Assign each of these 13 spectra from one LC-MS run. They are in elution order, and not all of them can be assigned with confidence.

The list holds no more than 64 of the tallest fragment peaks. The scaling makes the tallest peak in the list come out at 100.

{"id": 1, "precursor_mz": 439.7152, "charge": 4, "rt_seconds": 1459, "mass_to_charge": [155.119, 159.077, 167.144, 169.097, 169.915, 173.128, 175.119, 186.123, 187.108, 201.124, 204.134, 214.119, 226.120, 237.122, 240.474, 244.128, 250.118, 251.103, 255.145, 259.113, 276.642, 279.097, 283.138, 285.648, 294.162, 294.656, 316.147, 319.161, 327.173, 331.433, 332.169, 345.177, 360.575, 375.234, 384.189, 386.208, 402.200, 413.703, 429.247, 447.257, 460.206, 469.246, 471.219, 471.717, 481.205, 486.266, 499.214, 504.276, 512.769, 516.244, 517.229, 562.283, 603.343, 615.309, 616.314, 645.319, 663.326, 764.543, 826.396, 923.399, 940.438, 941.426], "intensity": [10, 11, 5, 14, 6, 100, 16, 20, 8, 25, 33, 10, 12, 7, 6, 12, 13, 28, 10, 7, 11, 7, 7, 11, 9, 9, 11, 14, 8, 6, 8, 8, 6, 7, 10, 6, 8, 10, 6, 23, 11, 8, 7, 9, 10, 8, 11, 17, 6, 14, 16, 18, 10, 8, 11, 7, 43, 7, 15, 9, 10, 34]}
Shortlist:
1) TGKDNVTVN[Deamidated]YTDKDGK, strong
Modified residues: deamidation on N9; Share of listed intensity explained: 40%; Source protein: Dihydrolipoyl dehydrogenase (odhL, Q1LLP9)
Peaks accounted for:
b(2)	159.077
y(2)-H2O	186.123
y(2)-NH3	187.108
y(2)	204.134
y(3)	319.161
y(6)++	332.169
internal TDK	345.177
b(4)-H2O	384.189
b(4)	402.200
y(7)++	413.703
y(4)-H2O	429.247
y(4)	447.257
internal TDKD	460.206
y(8)++	471.219
b(5)-NH3	499.214
b(5)	516.244
y(5)	562.283
b(6)	615.309
y(6)-H2O	645.319
y(6)	663.326
y(7)	826.396
y(8)	941.426

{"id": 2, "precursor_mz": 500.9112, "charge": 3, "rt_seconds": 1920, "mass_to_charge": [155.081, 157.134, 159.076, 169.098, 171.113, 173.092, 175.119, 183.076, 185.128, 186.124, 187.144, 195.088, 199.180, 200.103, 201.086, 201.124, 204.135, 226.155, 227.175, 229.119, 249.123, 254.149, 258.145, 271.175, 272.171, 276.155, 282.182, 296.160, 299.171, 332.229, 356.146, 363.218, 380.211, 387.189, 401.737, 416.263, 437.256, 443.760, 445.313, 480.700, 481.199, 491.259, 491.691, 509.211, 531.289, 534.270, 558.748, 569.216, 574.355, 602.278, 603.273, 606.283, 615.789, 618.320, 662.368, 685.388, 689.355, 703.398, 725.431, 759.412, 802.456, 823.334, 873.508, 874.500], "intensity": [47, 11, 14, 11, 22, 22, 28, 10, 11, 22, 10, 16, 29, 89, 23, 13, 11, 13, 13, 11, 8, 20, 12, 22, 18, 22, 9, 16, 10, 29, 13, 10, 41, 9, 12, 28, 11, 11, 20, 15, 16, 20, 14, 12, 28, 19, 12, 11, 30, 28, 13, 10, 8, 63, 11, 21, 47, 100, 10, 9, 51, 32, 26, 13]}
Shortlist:
1) GTLLVGHGC[Carbamidomethyl]N[Deamidated]GSATR, strong
Modified residues: carbamidomethylation on C9 and deamidation on N10; Share of listed intensity explained: 13%; Source protein: YncI copper-binding domain-containing protein (Rmet_0133, Q1LS57)
Peaks accounted for:
b(2)	159.076
y(1)	175.119
b(3)-H2O	254.149
y(9)++	480.700
y(9)++ isotope	481.199
y(5)	491.259
y(10)++	509.211
y(11)++	558.748
y(6)	606.283
y(8)	823.334

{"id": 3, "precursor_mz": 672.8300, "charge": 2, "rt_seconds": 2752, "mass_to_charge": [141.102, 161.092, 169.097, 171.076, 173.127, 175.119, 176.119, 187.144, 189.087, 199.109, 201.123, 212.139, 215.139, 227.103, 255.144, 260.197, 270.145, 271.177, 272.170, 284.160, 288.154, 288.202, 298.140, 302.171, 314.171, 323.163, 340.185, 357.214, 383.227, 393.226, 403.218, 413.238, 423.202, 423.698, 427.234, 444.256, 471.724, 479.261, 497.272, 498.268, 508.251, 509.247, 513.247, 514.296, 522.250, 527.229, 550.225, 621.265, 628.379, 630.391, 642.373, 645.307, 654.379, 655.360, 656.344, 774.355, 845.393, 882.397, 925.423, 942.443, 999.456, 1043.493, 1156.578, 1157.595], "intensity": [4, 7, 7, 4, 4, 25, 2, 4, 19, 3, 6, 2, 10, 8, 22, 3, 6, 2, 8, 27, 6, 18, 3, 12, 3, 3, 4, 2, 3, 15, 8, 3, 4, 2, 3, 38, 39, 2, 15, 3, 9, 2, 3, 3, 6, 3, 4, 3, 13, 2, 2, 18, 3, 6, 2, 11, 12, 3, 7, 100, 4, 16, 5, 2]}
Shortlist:
1) TSLTPAEHDAFR, very strong
Modified residues: none; Share of listed intensity explained: 67%; Source protein: TRAP dicarboxylate transporter, DctP subunit (Rmet_1150, Q1LP90)
Peaks accounted for:
internal PA-CO	141.102
a(2)	161.092
internal PA	169.097
b(2)-H2O	171.076
internal SL-CO	173.127
y(1)	175.119
internal LT-CO	187.144
b(2)	189.087
internal TP	199.109
internal SL	201.123
internal LT	215.139
internal TPA	270.145
b(3)-H2O	284.160
internal PAE	298.140
b(3)	302.171
internal LTPA	383.227
y(3)	393.226
b(4)	403.218
y(7)++	423.202
y(8)++	471.724
y(4)	508.251
y(9)-H2O++	513.247
y(9)++	522.250
internal PAEHD	550.225
internal PAEHDA	621.265
y(5)	645.307
y(6)	774.355
y(7)	845.393
y(8)-NH3	925.423
y(8)	942.443
y(9)	1043.493
y(10)	1156.578

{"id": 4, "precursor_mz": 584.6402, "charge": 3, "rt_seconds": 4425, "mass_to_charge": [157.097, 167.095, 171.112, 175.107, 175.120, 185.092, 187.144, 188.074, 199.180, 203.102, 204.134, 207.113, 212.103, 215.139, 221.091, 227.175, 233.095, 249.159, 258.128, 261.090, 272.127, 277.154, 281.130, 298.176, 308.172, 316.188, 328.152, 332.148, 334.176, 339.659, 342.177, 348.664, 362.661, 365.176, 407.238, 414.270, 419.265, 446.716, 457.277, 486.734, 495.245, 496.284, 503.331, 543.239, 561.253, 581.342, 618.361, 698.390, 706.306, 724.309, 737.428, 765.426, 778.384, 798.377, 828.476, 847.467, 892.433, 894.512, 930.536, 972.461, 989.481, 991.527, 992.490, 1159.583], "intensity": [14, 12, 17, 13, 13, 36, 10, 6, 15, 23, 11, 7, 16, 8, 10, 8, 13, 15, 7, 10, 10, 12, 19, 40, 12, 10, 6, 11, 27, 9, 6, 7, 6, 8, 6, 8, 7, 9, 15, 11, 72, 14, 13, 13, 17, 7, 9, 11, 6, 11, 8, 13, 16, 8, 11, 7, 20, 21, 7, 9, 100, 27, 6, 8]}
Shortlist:
1) TTLLYGIPNC[Carbamidomethyl]DTVKR with an M+1 precursor, strong
Modified residues: carbamidomethylation on C10; Share of listed intensity explained: 58%; Source protein: Arsenate reductase or related protein (Glutaredoxin family) (arsC3, Q1LNH2)
Peaks accounted for:
internal GI	171.112
a(2)	175.107
y(1)	175.120
b(2)-H2O	185.092
internal TL-CO	187.144
internal LL-CO	199.180
b(2)	203.102
internal PN	212.103
internal TL	215.139
internal YG	221.091
internal LL	227.175
internal LY-CO	249.159
internal LY	277.154
b(3)-H2O	298.176
b(3)	316.188
internal LYG	334.176
y(7)++	446.716
y(8)-NH3++	486.734
y(8)++	495.245
y(4)	503.331
y(5)	618.361
y(6)	778.384
y(7)	892.433
y(8)-NH3	972.461
y(8)	989.481
y(10)	1159.583

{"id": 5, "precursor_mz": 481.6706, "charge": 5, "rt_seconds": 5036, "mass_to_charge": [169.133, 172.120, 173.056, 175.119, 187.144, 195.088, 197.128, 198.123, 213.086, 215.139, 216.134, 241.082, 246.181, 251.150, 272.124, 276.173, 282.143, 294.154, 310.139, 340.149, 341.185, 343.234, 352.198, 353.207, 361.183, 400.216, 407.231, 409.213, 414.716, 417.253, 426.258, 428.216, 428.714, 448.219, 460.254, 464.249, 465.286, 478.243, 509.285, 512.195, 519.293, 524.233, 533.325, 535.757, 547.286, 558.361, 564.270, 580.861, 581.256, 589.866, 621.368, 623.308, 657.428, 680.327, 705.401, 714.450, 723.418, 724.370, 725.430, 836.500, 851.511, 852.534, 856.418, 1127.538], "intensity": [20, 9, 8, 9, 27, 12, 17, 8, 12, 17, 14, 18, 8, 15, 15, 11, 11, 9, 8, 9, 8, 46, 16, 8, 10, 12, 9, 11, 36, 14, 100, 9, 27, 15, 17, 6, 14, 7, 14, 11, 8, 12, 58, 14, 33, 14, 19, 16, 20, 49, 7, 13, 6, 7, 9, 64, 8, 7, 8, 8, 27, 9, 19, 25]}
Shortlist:
1) FKGDVPT[Dehydrated]EVDGVLTLHGVSKPVK, moderate
2) FKGDVPTE[Dehydrated]VDGVLTLHGVSKPVK, very weak
Source protein: Polyprenyl-pyrophosphate binding protein (yceI, Q1LJ50)
Peaks accounted for, taking the likeliest candidate:
internal VP-CO	169.133
y(3)++	172.120
internal GD	173.056
internal LT-CO	187.144
internal HG	195.088
internal VP	197.128
internal SK-H2O	198.123
internal T[Dehydrated]E	213.086
internal LT	215.139
internal SK	216.134
y(2)	246.181
internal LH	251.150
internal GDV	272.124
b(2)	276.173
internal HGV	294.154
internal PT[Dehydrated]E	310.139
y(3)	343.234
internal TLH	352.198
internal KGDV	400.216
y(8)-H2O++	417.253
y(8)++	426.258
b(8)++	428.714
b(4)	448.219
b(9)++	478.243
a(5)	519.293
internal PT[Dehydrated]EVD	524.233
y(10)++	533.325
b(10)++	535.757
b(5)	547.286
y(5)	558.361
b(11)++	564.270
y(11)-H2O++	580.861
internal PT[Dehydrated]EVDG	581.256
y(11)++	589.866
y(6)	657.428
y(7)	714.450
y(14)++	725.430
y(8)	851.511
b(8)	856.418
b(11)	1127.538

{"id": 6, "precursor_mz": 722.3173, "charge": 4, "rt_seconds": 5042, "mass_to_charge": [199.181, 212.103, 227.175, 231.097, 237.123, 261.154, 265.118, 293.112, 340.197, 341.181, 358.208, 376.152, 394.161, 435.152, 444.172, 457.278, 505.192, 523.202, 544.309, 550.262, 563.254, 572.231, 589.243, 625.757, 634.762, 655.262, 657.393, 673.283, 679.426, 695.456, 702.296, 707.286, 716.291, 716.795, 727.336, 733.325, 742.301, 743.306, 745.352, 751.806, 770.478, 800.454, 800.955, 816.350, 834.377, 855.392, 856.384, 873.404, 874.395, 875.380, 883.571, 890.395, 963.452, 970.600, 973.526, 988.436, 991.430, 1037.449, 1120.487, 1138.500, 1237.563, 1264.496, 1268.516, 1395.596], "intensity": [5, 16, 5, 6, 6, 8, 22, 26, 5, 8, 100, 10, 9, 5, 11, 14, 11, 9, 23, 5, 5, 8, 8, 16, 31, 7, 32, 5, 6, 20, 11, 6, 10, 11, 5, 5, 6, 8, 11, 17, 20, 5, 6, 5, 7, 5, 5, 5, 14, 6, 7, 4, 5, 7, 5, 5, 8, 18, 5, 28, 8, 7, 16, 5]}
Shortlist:
1) ELHHSETN[Deamidated]GFDYAFVTYERPASGEE, moderate
Peaks accounted for:
internal TYE-H2O	376.152
internal TYE	394.161
internal N[Deamidated]GFD	435.152
internal TYER	550.262
y(6)	589.243
b(11)-H2O++	625.757
b(11)++	634.762
b(12)-H2O++	707.286
b(12)++	716.291
b(12)++ isotope	716.795
y(7)-H2O	727.336
b(6)	733.325
b(13)-NH3++	743.306
y(7)	745.352
b(13)++	751.806
b(7)-H2O	816.350
b(7)	834.377
y(8)-H2O	856.384
y(8)	874.395
y(9)	1037.449
y(10)-H2O	1120.487
y(10)	1138.500
y(11)	1237.563
b(11)	1268.516

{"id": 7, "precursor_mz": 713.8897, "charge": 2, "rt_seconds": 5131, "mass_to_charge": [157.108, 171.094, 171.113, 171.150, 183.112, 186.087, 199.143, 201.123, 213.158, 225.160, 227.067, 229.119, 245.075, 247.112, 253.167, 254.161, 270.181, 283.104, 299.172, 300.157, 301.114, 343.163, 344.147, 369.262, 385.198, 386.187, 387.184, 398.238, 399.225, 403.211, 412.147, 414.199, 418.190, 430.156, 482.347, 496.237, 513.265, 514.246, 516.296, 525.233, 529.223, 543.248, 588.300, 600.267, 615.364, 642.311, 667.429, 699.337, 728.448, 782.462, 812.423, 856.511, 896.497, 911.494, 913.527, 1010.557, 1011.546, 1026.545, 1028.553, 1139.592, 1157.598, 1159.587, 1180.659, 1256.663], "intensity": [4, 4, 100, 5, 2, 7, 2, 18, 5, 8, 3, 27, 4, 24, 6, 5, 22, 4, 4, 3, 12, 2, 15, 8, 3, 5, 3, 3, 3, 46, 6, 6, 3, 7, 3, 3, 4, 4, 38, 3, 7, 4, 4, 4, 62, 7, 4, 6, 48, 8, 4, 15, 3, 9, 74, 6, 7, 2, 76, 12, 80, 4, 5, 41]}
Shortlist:
1) AVVEDGQIVIRPM, very strong
Modified residues: none; Share of listed intensity explained: 87%; Source protein: Dihydrolipoyllysine-residue succinyltransferase component of 2-oxoglutarate dehydrogenase complex (sucB, Q1LLP8)
Peaks accounted for:
b(2)	171.113
internal VV-CO	171.150
internal GQ	186.087
internal VV	199.143
internal VE-CO	201.123
internal IV	213.158
internal ED-H2O	227.067
internal VE	229.119
internal ED	245.075
y(2)	247.112
internal RP	254.161
b(3)	270.181
internal GQI	299.172
internal DGQ	301.114
internal VED	344.147
internal VIR	369.262
y(3)-H2O	385.198
y(3)-NH3	386.187
internal GQIV	398.238
b(4)	399.225
y(3)	403.211
internal DGQI	414.199
internal EDGQ	430.156
internal IVIR	482.347
b(5)-H2O	496.237
b(5)	514.246
y(4)	516.296
y(5)	615.364
b(7)	699.337
y(6)	728.448
b(8)	812.423
y(7)	856.511
y(8)-NH3	896.497
y(8)	913.527
y(9)	1028.553
y(10)-H2O	1139.592
y(10)	1157.598
b(11)	1180.659
y(11)	1256.663

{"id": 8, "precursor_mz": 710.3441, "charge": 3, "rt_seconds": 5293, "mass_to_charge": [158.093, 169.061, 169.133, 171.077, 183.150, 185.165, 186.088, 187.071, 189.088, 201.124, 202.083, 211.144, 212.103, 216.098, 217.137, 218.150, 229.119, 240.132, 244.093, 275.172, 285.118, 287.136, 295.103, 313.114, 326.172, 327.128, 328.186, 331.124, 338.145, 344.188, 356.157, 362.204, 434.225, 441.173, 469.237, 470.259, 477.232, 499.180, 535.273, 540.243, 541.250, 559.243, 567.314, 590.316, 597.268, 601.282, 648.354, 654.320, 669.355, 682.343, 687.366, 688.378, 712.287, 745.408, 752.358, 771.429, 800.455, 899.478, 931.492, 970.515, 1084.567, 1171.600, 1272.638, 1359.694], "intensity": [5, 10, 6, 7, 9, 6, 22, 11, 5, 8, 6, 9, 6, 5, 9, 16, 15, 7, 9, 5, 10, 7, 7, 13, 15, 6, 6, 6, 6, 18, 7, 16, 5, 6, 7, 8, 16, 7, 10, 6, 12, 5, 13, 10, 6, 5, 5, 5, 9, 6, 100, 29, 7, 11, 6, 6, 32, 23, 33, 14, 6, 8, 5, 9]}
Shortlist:
1) ANTSLN[Deamidated]GPNDNVMLPLDSQK, moderate
2) ANTSLNGPNDN[Deamidated]VMLPLDSQK, very weak
3) ANTSLNGPN[Deamidated]DNVMLPLDSQK, very weak
Source protein: Fumarylacetoacetate hydrolase family protein (Rmet_0020, Q1LSH0)
Peaks accounted for, taking the likeliest candidate:
a(2)	158.093
b(2)-NH3	169.061
internal TS-H2O	171.077
internal LP-CO	183.150
b(2)	186.088
internal TS	189.088
internal SL	201.124
internal LP	211.144
internal PN	212.103
internal NT	216.098
internal LN[Deamidated]	229.119
y(2)	275.172
b(3)	287.136
internal DSQ-H2O	313.114
internal PLD	326.172
internal PND	327.128
internal DSQ	331.124
y(6)++	344.188
b(4)-H2O	356.157
y(3)	362.204
internal PNDN	441.173
b(5)-H2O	469.237
y(4)	477.232
internal PNDNV	540.243
y(5)	590.316
y(6)-H2O	669.355
y(6)	687.366
y(7)	800.455
y(8)	931.492

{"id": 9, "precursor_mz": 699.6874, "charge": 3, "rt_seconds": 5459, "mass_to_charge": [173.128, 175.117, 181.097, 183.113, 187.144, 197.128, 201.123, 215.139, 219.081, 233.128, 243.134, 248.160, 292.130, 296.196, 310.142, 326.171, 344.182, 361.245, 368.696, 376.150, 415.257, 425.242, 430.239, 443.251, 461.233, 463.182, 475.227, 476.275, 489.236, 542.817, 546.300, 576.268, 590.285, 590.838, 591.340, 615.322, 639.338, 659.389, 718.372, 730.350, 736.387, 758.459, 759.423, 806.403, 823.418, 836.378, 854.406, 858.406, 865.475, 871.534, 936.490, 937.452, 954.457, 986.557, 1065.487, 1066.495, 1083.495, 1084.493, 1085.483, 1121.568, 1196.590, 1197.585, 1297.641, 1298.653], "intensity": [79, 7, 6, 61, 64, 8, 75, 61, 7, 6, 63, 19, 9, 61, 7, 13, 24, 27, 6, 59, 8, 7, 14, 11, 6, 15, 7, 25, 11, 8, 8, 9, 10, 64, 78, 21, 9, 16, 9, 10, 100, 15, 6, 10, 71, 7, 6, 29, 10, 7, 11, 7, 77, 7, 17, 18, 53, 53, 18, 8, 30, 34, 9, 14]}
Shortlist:
1) LPEPNAMTLATVGADGQPSAR with an M+1 precursor, moderate
Peaks accounted for:
y(1)	175.117
y(4)	430.239
y(6)	615.322
y(7)	730.350
b(8)	854.406
y(9)	858.406
b(11)-H2O	1121.568

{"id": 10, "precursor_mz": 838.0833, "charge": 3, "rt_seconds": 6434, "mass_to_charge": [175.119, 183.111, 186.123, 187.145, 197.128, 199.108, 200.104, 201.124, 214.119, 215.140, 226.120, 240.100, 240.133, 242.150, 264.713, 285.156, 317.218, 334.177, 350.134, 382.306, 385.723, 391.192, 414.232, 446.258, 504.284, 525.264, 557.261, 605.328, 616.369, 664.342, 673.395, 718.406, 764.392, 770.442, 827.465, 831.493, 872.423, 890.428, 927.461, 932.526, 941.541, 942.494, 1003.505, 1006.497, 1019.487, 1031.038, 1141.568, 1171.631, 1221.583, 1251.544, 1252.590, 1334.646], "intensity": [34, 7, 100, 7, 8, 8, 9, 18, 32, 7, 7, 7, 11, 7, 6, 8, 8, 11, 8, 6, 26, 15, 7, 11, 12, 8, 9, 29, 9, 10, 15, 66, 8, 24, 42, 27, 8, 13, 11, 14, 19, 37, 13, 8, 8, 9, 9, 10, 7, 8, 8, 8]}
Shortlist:
1) [Carbamidomethyl]-IGYITDMSGLYADIDGPGGLEAVK, very weak
Peaks accounted for:
y(3)	317.218
internal GYI	334.177
internal YAD	350.134
y(8)++	385.723
b(3)	391.192
y(9)++	414.232
y(4)	446.258
b(4)	504.284
internal PGGLEA	525.264
b(5)	605.328
y(6)	616.369
y(7)	673.395
y(8)	770.442
y(9)	827.465
y(10)	942.494

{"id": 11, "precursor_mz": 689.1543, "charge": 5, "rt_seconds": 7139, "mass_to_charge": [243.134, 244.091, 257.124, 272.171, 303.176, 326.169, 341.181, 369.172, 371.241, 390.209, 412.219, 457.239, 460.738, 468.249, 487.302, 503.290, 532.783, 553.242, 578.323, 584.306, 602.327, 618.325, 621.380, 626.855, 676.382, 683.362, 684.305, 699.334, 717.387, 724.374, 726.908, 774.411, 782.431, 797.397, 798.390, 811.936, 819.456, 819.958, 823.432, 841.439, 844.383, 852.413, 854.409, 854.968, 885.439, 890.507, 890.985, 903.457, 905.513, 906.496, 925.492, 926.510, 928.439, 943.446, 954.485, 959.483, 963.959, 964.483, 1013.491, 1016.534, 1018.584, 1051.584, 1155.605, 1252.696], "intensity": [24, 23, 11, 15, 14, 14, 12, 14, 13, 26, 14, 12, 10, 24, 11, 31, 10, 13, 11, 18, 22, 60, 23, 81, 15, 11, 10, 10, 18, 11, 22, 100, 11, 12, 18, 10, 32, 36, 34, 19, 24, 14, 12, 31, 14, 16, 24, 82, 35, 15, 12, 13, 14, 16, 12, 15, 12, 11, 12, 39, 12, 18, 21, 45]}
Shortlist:
1) EAFQPDGVVISQFN[Deamidated]GAAAGQTVPHIHFHIVPR with an M+1 precursor, moderate
Peaks accounted for:
internal N[Deamidated]GA	244.091
internal AGQ	257.124
y(2)	272.171
internal PDGV	369.172
y(3)	371.241
y(9)++	578.323
y(5)	621.380
y(10)++	626.855
y(11)++	676.382
y(12)++	726.908
y(13)-NH3++	782.431
y(14)++	819.456
y(14)++ isotope	819.958
b(8)	844.383
y(15)++	854.968
y(16)++	890.507
y(7)	905.513
b(9)	943.446
y(8)	1018.584
y(10)	1252.696

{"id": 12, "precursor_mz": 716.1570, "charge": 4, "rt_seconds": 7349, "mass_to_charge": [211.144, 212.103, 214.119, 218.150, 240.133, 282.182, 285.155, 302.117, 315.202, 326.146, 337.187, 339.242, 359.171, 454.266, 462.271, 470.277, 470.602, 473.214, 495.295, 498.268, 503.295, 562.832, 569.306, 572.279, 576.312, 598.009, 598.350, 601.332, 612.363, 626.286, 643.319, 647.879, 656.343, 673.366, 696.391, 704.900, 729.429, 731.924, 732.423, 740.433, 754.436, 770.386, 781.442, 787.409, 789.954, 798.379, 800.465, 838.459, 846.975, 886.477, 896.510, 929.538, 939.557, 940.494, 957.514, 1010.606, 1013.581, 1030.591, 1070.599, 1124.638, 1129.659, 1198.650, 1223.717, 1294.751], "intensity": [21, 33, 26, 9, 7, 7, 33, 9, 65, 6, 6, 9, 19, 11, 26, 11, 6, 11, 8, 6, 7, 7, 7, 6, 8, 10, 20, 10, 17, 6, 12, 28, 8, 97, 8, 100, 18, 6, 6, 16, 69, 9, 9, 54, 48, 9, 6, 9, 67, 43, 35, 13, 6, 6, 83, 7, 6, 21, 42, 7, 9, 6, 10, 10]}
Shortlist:
1) PIKDFKPIANVANVANVIAVNPNFPAK, very strong
Modified residues: none; Share of listed intensity explained: 85%; Source protein: Extra-cytoplasmic Solute Receptor protein (bug, Q1LR19)
Peaks accounted for:
b(2)	211.144
internal NP	212.103
internal NV	214.119
y(2)	218.150
internal PIA	282.182
internal ANV	285.155
y(3)	315.202
internal NPN	326.146
y(6)++	337.187
b(3)	339.242
internal PNF	359.171
b(4)	454.266
y(4)	462.271
internal NPNF	473.214
internal PIANV	495.295
b(14)+++	503.295
b(10)++	562.832
y(5)	576.312
b(17)+++	598.009
b(5)	601.332
b(11)++	612.363
b(12)++	647.879
y(6)-NH3	656.343
y(6)	673.366
b(13)-NH3++	696.391
b(13)++	704.900
b(6)	729.429
b(14)++	754.436
y(7)-NH3	770.386
b(15)-NH3++	781.442
y(7)	787.409
b(15)++	789.954
b(16)-NH3++	838.459
b(16)++	846.975
y(8)	886.477
b(17)++	896.510
y(9)-NH3	940.494
y(9)	957.514
b(9)	1010.606
y(10)	1070.599
b(10)	1124.638
b(11)	1223.717
b(12)	1294.751

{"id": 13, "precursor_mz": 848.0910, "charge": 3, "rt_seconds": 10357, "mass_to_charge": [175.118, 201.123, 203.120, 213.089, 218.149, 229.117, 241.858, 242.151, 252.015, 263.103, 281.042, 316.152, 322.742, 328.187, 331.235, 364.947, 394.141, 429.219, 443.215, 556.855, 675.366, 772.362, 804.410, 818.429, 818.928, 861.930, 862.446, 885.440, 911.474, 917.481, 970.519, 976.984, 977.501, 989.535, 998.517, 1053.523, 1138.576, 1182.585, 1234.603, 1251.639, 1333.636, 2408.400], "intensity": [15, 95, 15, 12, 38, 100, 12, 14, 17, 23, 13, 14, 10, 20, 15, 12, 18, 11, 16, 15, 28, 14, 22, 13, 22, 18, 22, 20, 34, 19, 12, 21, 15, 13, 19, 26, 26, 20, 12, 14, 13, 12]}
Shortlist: unassigned

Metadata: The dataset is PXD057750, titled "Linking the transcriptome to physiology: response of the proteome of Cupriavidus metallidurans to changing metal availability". The sample under study is from Cupriavidus metallidurans CH34. Proteolysis was carried out with trypsin. Which instrument and fragmentation? Orbitrap Exploris 480 and HCD.